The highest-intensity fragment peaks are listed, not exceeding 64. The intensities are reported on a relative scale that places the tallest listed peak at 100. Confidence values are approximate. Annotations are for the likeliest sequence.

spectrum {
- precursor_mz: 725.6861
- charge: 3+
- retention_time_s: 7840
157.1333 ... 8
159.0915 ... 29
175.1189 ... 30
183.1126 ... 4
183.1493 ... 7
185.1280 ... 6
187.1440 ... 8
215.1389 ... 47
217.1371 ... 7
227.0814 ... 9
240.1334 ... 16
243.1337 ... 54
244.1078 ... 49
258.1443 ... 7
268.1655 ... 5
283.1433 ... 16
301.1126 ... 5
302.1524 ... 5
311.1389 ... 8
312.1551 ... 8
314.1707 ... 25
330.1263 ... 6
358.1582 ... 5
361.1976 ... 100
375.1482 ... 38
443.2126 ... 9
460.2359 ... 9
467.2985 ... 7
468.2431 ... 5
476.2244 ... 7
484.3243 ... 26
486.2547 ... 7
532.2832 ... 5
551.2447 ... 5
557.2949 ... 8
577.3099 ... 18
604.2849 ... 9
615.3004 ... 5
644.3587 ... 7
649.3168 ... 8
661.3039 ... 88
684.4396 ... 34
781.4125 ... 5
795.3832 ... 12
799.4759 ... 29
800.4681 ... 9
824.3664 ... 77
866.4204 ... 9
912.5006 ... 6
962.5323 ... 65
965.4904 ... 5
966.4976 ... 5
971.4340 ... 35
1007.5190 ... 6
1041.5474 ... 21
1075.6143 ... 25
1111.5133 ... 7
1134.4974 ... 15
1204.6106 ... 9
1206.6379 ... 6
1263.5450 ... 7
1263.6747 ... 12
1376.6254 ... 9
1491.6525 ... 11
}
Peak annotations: AI-CO internal (157.1333), immonium W (159.0915), y1+ (175.1189), AI internal (185.1280), a2+ (215.1389), EK-H2O internal (240.1334), b2+ (243.1337), EK internal (258.1443), YF-CO internal (283.1433), GQD internal (301.1126), YF internal (311.1389), b3+ (314.1707), DLE internal (358.1582), y2+ (361.1976), EAIE internal (443.2126), y3+ (476.2244), IEKD internal (486.2547), y4+ (604.2849), y5+ (661.3039), b7-H2O+ (781.4125), y6+ (824.3664), b8+ (912.5006), y7+ (971.4340), b9+ (1041.5474), y8+ (1134.4974), b10+ (1204.6106), y9+ (1263.5450), y10+ (1376.6254), y11+ (1491.6525)
Likeliest peptide: LEAIEKDLEYFYGQDWR (confidence 0.99)
Explained intensity: 59%; Cleavages seen: 13 of 16; Source protein: Heme oxygenase (LOC127354161, A1YVV0); Taxon: Dicentrarchus labrax; Residues whose order the peaks leave open: L1-E2, I4-K6

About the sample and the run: Sampled organism(s): Dicentrarchus labrax. The sample: material: liver; time: 85 days of feeding. Proteolysis: trypsin. Mass spectrometer used: Q Exactive.